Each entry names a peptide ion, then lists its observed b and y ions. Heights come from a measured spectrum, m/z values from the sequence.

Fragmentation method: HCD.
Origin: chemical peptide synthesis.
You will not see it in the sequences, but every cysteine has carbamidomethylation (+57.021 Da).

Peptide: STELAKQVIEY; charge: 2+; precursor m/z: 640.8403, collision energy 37
182.081 100.0 y1
189.087 20.9 b2
311.124 4.2 y2
318.130 29.3 b3
379.706 2.6 b7(2+)
431.214 17.4 b4
502.251 24.8 b5
630.346 10.3 b6
758.404 53.5 b7
779.430 3.1 y6
850.467 1.9 y7
857.473 32.9 b8
970.557 2.4 b9

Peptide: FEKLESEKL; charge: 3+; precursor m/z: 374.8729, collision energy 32
132.102 37.9 y1
238.639 2.5 y4(2+)
260.197 100.0 y2
277.118 17.7 b2
389.239 18.0 y3
405.213 6.7 b3
423.750 12.9 y7(2+)
476.271 56.5 y4
488.271 5.6 y8(2+)
518.297 14.2 b4
605.314 55.7 y5
647.340 2.6 b5
718.398 48.6 y6

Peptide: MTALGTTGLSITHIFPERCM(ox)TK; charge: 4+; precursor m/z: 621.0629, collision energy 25
147.113 10.4 y1
233.095 32.2 b2
304.133 33.0 b3
417.217 12.0 b4
583.632 8.1 y14(3+)
602.639 20.9 y15(3+)
636.322 31.6 y16(3+)
667.821 8.7 y10(2+)
670.005 17.5 y17(3+)
689.012 100.0 y18(3+)
718.345 24.3 y11(2+)
726.706 45.0 y19(3+)
750.385 37.3 y20(3+)
774.887 11.6 y12(2+)
784.068 14.5 y21(3+)
818.403 56.9 y13(2+)
874.945 11.6 y14(2+)
903.456 35.2 y15(2+)
953.979 41.6 y16(2+)
1033.014 44.2 y18(2+)

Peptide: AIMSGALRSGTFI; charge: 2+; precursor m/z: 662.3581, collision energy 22
132.102 18.3 y1
185.128 17.3 b2
279.170 46.0 y2
403.201 23.7 b4
460.222 20.1 b5
523.277 26.2 b11(2+)
524.271 11.4 y5
531.260 30.5 b6
570.298 100.0 y11(2+)
596.811 35.1 b12(2+)
644.344 32.9 b7
680.373 23.9 y6
793.457 41.3 y7
800.445 16.6 b8
864.494 18.0 y8
921.515 78.5 y9
1045.546 30.1 b11
1139.588 21.1 y11

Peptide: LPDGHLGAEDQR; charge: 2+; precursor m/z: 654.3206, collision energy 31
175.119 7.6 y1
211.144 4.3 b2
303.178 100.0 y2
326.171 2.6 b3
418.204 5.3 y3
463.228 10.0 y8(2+)
491.739 17.3 y9(2+)
520.251 24.9 b5
547.247 2.6 y4
549.252 12.0 y10(2+)
597.779 99.1 y11(2+)
618.284 7.6 y5
633.336 15.5 b6
675.306 57.1 y6
690.357 3.8 b7
761.394 3.4 b8
788.390 40.6 y7
890.437 2.2 b9
925.449 7.5 y8
982.470 12.5 y9
1005.464 36.4 b10
1097.497 20.1 y10
1194.550 7.3 y11

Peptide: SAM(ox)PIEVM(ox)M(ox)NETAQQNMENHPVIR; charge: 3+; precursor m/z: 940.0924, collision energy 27
159.076 6.1 b2
175.119 6.9 y1
306.112 16.3 b3
403.165 2.0 b4
484.324 17.3 y4
516.249 4.9 b5
619.309 2.5 y10(2+)
621.383 4.7 y5
645.291 4.8 b6
718.857 2.7 y12(2+)
735.426 3.8 y6
744.360 1.7 b7
769.381 2.6 y13(2+)
833.902 2.3 y14(2+)
864.469 3.3 y7
890.923 6.5 y15(2+)
964.441 8.1 y16(2+)
1037.959 15.4 y17(2+)
1087.493 19.2 y18(2+)
1109.552 4.0 y9
1152.014 28.5 y19(2+)
1208.556 7.9 y20(2+)
1237.611 3.7 y10
1257.083 100.0 y21(2+)
1330.600 2.2 y22(2+)
1365.669 3.2 y11
1436.706 2.7 y12
1537.754 3.3 y13

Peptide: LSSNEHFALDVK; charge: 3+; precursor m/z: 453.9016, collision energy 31
147.113 41.7 y1
201.123 11.5 b2
246.181 100.0 y2
361.208 8.0 y3
415.232 6.4 y7(2+)
474.292 5.7 y4
479.753 2.2 y8(2+)
536.775 6.7 y9(2+)
545.329 12.5 y5
580.291 20.4 y10(2+)
623.807 41.3 y11(2+)
668.300 1.5 b6
692.398 18.6 y6
815.368 0.7 b7
829.457 12.1 y7
886.405 6.9 b8
958.499 4.4 y8
1072.542 2.5 y9

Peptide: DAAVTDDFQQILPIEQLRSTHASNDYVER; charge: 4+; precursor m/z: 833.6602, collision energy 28
175.119 10.7 y1
187.071 45.7 b2
258.108 72.5 b3
357.177 12.4 b4
458.225 6.0 b5
566.293 10.6 y4
672.336 14.7 y17(3+)
710.031 5.5 y18(3+)
774.382 4.5 y13(2+)
838.411 8.3 y14(2+)
846.426 5.6 b23(3+)
882.395 4.2 y7
902.932 4.4 y15(2+)
920.463 2.5 y23(3+)
958.805 3.2 y24(3+)
992.488 9.1 y25(3+)
1008.001 100.0 y17(2+)
1064.543 51.8 y18(2+)
1071.047 3.1 b19(2+)
1121.085 23.2 y19(2+)
1121.571 31.3 b20(2+)
1185.114 17.7 y20(2+)
1249.143 6.0 y21(2+)

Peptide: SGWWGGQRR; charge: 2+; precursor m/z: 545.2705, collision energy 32
145.061 6.3 b2
175.119 100.0 y1
258.654 3.2 y4(2+)
287.164 9.3 y5(2+)
331.140 71.5 b3
380.204 34.5 y6(2+)
459.279 2.5 y3
473.244 29.6 y7(2+)
501.754 18.1 y8(2+)
516.300 7.5 y4
517.219 7.3 b4
573.322 33.6 y5
574.241 2.0 b5
759.401 15.6 y6
915.422 23.1 b8
945.480 2.4 y7

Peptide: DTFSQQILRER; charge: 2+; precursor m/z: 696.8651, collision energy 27
175.119 17.0 y1
217.082 3.2 b2
304.162 3.2 y2
364.150 2.0 b3
407.748 0.7 y6(2+)
451.182 2.5 b4
460.263 1.0 y3
471.778 1.7 y7(2+)
515.294 2.3 y8(2+)
545.288 0.5 b9(2+)
573.347 1.3 y4
579.241 1.1 b5
588.828 4.3 y9(2+)
639.352 100.0 y10(2+)
686.431 1.2 y5
707.299 2.6 b6
814.489 1.4 y6
820.384 2.2 b7
933.468 0.6 b8
1029.580 1.0 y8
1089.569 2.4 b9
1218.611 7.9 b10